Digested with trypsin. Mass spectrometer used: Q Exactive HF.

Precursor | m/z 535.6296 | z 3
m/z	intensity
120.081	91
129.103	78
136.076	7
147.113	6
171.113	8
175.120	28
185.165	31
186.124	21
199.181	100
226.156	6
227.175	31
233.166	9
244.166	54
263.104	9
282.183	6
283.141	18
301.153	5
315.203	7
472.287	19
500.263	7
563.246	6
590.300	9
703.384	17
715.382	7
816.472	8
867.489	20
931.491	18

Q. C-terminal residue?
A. Lysine, written K.

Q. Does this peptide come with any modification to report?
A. Yes. To be listed: oxidation on M11.

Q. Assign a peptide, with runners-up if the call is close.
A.
* ILFDGKDLLQM[Oxidation]APK - 0.99

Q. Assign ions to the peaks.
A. immonium F at 120.081, y1-H2O at 129.103, y1 at 147.113, internal GK at 186.124, a2 at 199.181, y2-H2O at 226.156, b2 at 227.175, y2 at 244.166, internal FD at 263.104, internal DGK at 301.153, y3 at 315.203, y5 at 590.300, y6 at 703.384, y7 at 816.472, y8-CH4SO at 867.489, y8 at 931.491